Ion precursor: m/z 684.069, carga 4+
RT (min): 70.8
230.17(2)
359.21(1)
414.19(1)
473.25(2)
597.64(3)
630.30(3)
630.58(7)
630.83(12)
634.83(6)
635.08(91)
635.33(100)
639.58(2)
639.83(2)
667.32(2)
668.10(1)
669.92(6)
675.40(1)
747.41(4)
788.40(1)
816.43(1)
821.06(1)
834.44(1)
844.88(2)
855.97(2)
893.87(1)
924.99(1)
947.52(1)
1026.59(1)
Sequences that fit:
1) [+229.1629]-STTLDSLYNK[+229.1629]ES[+79.9663]S[+79.9663]NDRER - 0.55
2) something else - 0.45
Measured neutral mass: 2732.247 Da
Interpreted peaks:
m/z 230.17: tag ion
m/z 747.41: b5
m/z 816.43: b6-H2O
m/z 834.44: b6
m/z 844.88: y11-H3PO4²⁺
m/z 855.97: b11²⁺
m/z 893.87: y11²⁺
m/z 947.52: b7

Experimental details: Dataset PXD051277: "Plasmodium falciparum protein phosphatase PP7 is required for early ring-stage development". In terms of species, the sample is from Plasmodium falciparum 3D7. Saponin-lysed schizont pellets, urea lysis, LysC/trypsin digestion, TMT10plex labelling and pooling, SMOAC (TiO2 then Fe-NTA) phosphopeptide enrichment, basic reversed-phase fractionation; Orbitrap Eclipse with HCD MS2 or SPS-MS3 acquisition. The sample: strain: 3D7 DiCre PP7-HA:loxP; material: schizonts (saponin-lysed parasite pellet); medium: RPMI 1640 with Albumax II in human erythrocytes; extract: SMOAC phosphopeptide enrichment, basic reversed-phase fractionation; tmt channels: vehicle (DMSO) vs rapamycin-induced PP7 disruption, 5 each; fraction: fraction 4. Digestion protease: trypsin. Instrument: Orbitrap Eclipse (fragmentation by CID).